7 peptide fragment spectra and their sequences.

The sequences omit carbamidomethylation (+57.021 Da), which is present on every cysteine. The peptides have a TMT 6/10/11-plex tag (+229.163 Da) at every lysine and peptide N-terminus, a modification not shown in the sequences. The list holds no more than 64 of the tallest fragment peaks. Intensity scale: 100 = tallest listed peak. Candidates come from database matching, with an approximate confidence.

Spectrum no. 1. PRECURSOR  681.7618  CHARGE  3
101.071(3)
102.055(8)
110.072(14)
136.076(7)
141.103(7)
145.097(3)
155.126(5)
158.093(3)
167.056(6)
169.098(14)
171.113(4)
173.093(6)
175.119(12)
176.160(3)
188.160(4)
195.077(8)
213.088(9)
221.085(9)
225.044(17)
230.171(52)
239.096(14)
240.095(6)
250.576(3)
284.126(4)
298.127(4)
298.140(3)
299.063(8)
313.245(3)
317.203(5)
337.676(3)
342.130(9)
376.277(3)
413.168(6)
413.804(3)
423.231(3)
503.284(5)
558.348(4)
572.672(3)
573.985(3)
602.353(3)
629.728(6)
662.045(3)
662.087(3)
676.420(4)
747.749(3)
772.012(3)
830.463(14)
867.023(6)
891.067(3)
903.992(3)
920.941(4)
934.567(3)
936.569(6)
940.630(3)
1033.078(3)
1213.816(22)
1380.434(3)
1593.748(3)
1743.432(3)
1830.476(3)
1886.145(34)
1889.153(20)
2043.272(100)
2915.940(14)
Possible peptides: {"SWVIDQKKPVR": "fairly high, 90%"}
Precursor mass error: +1.3 ppm
Source protein: Obg-like ATPase 1 (OLA1, Q9NTK5)
Species: Homo sapiens
Neutral mass: 2042.264 Da
Identified fragments: {"101.071": "Imm-Q", "158.093": "y1-NH3", "175.119": "y1", "230.171": "whole tag", "317.203": "b1", "503.284": "b2", "602.353": "b3", "830.463": "b5", "1213.816": "y6", "2043.272": "precursor"}

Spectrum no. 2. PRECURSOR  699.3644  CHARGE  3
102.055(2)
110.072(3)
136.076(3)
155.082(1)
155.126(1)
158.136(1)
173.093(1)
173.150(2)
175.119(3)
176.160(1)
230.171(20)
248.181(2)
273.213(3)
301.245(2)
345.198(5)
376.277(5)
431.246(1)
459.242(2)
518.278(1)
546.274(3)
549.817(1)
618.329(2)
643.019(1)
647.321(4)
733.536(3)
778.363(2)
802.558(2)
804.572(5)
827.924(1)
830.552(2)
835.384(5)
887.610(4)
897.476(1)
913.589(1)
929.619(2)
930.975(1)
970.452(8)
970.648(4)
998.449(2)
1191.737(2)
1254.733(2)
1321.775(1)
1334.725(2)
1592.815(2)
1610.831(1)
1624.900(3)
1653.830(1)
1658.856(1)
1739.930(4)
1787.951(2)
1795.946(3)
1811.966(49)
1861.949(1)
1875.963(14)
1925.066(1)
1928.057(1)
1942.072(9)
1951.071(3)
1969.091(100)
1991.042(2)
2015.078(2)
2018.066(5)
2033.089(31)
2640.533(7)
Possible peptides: {"DNSTMGYM[Oxidation]M[Oxidation]AKK": "fairly high, 90%"}
Precursor mass error: -0.3 ppm
Neutral mass: 2095.071 Da
Identified fragments: {"136.076": "Imm-Y", "230.171": "whole tag", "345.198": "b1", "376.277": "y1", "431.246": "a2", "459.242": "b2", "518.278": "a3", "546.274": "b3", "647.321": "b4", "733.536": "y2", "778.363": "b5", "804.572": "y3", "835.384": "b6", "887.610": "y4-CH4SO", "970.452": "a7", "998.449": "b7", "1254.733": "y7-CH4SO"}

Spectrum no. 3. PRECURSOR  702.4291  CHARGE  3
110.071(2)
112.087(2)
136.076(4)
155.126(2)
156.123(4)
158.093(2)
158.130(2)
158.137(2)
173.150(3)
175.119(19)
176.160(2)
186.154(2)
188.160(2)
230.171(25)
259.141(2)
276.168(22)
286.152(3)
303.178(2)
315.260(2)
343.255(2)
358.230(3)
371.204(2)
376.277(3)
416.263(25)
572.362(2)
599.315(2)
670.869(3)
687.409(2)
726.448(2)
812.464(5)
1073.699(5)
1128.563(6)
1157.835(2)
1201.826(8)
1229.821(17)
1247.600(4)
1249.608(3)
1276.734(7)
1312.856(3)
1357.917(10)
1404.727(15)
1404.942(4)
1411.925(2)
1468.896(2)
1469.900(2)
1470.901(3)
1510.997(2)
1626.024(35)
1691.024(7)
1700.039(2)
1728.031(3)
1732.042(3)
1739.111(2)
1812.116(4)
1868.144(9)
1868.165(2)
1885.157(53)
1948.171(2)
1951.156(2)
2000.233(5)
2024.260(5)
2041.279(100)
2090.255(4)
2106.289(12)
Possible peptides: {"LKGKDM[Oxidation]VVDIQR": "fairly high, 90%"}
Precursor mass error: +0.4 ppm
Source protein: Nuclear migration protein nudC (NUDC, Q9Y266)
Species: Homo sapiens
Neutral mass: 2104.265 Da
Identified fragments: {"112.087": "Imm-R-NH3", "158.093": "y1-NH3", "175.119": "y1", "230.171": "whole tag", "286.152": "y2-NH3", "303.178": "y2", "315.260": "a1", "343.255": "b1", "416.263": "y3", "812.464": "y7-CH4SO", "1201.826": "a5", "1229.821": "b5", "1312.856": "b6-CH4SO", "1411.925": "b7-CH4SO", "1510.997": "b8-CH4SO", "1626.024": "b9-CH4SO", "1739.111": "b10-CH4SO"}

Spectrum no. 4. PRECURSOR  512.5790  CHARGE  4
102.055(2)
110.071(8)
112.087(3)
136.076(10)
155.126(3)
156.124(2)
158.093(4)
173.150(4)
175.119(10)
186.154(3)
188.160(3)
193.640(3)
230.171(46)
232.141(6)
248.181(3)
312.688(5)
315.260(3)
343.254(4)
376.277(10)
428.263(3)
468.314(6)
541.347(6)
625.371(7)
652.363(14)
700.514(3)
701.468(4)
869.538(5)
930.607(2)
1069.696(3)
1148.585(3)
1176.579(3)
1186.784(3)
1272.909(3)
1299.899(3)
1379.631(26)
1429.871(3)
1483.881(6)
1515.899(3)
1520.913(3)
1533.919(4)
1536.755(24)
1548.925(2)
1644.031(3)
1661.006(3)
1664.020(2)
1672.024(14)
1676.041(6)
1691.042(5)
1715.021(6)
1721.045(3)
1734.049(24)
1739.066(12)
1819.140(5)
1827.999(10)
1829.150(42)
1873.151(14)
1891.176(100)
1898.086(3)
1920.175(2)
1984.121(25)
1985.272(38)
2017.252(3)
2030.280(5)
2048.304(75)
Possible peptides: {"LKIKEENEK": "fairly high, 90%"}
Precursor mass error: +0.4 ppm
Source protein: DNA topoisomerase 1 (TOP1, P11387)
Species: Homo sapiens
Neutral mass: 2046.287 Da
Identified fragments: {"102.055": "Imm-E", "230.171": "whole tag", "315.260": "a1", "343.254": "b1", "376.277": "y1", "700.514": "b2", "1299.899": "b5", "1644.031": "a8", "1672.024": "b8"}

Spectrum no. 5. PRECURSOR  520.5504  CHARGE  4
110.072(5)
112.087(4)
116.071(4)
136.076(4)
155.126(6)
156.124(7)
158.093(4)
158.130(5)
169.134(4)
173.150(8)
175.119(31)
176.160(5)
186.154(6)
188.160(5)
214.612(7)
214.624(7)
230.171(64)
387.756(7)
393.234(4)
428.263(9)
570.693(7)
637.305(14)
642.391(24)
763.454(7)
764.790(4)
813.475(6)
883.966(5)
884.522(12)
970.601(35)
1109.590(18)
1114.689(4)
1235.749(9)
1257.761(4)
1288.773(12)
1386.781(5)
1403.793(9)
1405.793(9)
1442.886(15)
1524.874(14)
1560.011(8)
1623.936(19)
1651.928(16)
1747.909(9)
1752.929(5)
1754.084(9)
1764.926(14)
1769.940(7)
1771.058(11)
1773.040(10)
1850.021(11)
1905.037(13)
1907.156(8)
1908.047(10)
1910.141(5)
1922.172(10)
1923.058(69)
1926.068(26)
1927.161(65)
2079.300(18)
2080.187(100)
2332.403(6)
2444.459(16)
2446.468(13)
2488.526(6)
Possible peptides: {"YEDKDGKQPVGR": "fairly high, 90%"}
Precursor mass error: -0.2 ppm
Neutral mass: 2078.172 Da
Identified fragments: {"112.087": "Imm-R-NH3", "136.076": "Imm-Y", "158.093": "y1-NH3", "175.119": "y1", "230.171": "whole tag", "393.234": "b1", "428.263": "y4", "637.305": "b3", "970.601": "y7", "1109.590": "b5", "1442.886": "y9", "1623.936": "a8", "1651.928": "b8"}

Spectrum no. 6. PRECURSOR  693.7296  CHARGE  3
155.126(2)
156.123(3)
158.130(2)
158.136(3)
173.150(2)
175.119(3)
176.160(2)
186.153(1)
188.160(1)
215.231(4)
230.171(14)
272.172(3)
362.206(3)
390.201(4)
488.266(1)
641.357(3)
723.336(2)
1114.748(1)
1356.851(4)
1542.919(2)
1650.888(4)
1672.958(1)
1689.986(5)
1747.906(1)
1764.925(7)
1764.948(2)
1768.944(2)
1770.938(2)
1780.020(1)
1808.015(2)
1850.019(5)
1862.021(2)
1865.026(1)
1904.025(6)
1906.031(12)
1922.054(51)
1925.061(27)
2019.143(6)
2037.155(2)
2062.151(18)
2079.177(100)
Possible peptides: {"CFGEQNKKQPR": "fairly high, 90%"}
Precursor mass error: +0.3 ppm
Source protein: Aminoacyl tRNA synthase complex-interacting multifunctional protein 2 (AIMP2, Q13155)
Species: Homo sapiens
Neutral mass: 2078.167 Da
Identified fragments: {"175.119": "y1", "230.171": "whole tag", "272.172": "y2", "362.206": "a1", "390.201": "b1", "723.336": "b4", "1114.748": "y5", "1356.851": "y7", "1542.919": "y9", "1672.958": "y10-NH3", "1689.986": "y10", "1780.020": "a9", "1808.015": "b9", "2079.177": "precursor"}

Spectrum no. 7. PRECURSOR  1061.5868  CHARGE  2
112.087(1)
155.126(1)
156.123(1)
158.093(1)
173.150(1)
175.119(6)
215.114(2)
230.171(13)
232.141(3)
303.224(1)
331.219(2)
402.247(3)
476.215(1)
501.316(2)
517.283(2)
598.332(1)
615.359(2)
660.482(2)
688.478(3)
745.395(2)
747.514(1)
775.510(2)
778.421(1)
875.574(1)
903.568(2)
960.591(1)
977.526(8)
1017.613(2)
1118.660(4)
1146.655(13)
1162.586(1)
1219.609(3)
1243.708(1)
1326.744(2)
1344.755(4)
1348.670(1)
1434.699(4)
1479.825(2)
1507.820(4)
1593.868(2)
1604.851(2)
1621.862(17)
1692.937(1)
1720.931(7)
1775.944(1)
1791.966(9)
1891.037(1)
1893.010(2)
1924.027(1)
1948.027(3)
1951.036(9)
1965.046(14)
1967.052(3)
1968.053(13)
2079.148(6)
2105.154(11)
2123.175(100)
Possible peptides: {"TKSQGGEPTYNVAVGR": "high, 99%"}
Precursor mass error: +0.3 ppm
Source protein: Profilin-2 (PFN2, P35080)
Species: Homo sapiens
Neutral mass: 2121.159 Da
Identified fragments: {"112.087": "Imm-R-NH3", "158.093": "y1-NH3", "175.119": "y1", "215.114": "y2-NH3", "230.171": "whole tag", "232.141": "y2", "303.224": "a1", "331.219": "b1", "402.247": "y4", "476.215": "int. PTYN", "501.316": "y5", "598.332": "y6-NH3", "615.359": "y6", "660.482": "a2", "688.478": "b2", "747.514": "a3", "775.510": "b3", "778.421": "y7", "875.574": "a4", "903.568": "b4", "960.591": "b5", "1017.613": "b6", "1118.660": "a7", "1146.655": "b7", "1162.586": "y11", "1219.609": "y12", "1243.708": "b8", "1326.744": "b9-H2O", "1344.755": "b9", "1434.699": "y14", "1479.825": "a10", "1507.820": "b10", "1593.868": "a11", "1621.862": "b11", "1692.937": "a12", "1720.931": "b12", "1791.966": "b13", "1891.037": "b14"}

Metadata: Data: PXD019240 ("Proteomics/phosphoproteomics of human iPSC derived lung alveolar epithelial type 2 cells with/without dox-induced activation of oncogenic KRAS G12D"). The sample was obtained from Homo sapiens. Digestion enzyme: trypsin. Which instrument? Q Exactive HF-X. Peaks come from MaxQuant's processed lists, in which most multiply charged fragments are given as 1+.